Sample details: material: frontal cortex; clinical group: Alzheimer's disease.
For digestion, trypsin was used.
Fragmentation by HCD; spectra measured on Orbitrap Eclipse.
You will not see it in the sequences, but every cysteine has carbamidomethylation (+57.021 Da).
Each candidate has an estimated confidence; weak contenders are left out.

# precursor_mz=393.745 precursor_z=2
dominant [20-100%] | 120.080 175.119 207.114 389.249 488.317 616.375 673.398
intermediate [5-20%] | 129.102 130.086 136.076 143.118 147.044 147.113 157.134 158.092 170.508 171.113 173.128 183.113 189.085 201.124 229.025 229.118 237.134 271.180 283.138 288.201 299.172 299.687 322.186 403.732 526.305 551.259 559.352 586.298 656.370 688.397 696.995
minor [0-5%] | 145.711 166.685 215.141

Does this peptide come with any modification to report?
The answer is no.

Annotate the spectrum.
175.119: y1; 288.201: y2; 389.249: y3; 488.317: y4; 616.375: y5; 673.398: y6; 171.113: b2; 299.172: b3; 158.092: y1-NH3; 299.687: y5-H2O(2+); 656.370: y6-NH3; 143.118: a2; 271.180: a3; 173.128: int. VT-CO; 183.113: int. VT-H2O; 201.124: int. VT

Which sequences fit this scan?
LGQVTLR, secure, 99%

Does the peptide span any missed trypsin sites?
Count: 0.

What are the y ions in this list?
y1, y2, y3, y4, y5 and y6.

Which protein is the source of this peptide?
SKI family transcriptional corepressor 1 (SKOR1, P84550), residues 7 to 13; it is shared, with other genes numbering 1.